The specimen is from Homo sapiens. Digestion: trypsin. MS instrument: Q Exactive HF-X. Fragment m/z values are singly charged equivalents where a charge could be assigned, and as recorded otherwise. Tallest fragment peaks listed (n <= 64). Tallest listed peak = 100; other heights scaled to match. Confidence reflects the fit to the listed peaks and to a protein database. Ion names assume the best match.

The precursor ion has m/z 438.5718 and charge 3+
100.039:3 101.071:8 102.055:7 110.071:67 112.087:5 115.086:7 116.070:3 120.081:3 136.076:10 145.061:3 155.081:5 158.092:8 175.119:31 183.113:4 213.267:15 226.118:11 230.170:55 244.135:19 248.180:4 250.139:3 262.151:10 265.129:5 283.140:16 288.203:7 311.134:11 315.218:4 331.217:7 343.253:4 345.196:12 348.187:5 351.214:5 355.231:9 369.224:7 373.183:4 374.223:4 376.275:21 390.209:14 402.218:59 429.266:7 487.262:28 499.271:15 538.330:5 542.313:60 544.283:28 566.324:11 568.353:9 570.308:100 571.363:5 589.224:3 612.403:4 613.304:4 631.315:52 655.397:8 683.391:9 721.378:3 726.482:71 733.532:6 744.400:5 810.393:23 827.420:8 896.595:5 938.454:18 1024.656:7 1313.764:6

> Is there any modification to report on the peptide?
Yes, this peptide carries a TMT 6/10/11-plex tag on the N-terminus.

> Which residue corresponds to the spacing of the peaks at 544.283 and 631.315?
Taking the difference yields 87.032, in agreement with serine (S), residue mass 87.032.

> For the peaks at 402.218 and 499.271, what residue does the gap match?
Gap: 97.053 | Match: proline (P) | Residue mass: 97.053

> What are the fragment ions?
  570.308 b4
  542.313 a4
  402.218 b2
  230.170 cleaved tag
  631.315 y6
  175.119 y1
  544.283 y5
  487.262 y4
  244.135 y4++
  283.140 GPQ internal
  499.271 b3
  390.209 y3
  345.196 b1
  226.118 PQ internal
  262.151 y2
  683.391 b5
  158.092 y1-NH3
  101.071 immonium Q
  655.397 a5
  112.087 immonium R-NH3
  744.400 y7
  155.081 GP internal
  374.223 a2
  613.304 y6-H2O
  373.183 y3-NH3
  145.061 SG internal

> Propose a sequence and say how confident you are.
(tmt)-DGPALSGPQSR
Assignment confidence: very strong

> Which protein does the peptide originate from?
Thymidine phosphorylase (TYMP, P19971), residues 443 to 453.

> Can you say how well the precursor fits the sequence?
The expected m/z is 438.5719, making the error -0.2 ppm.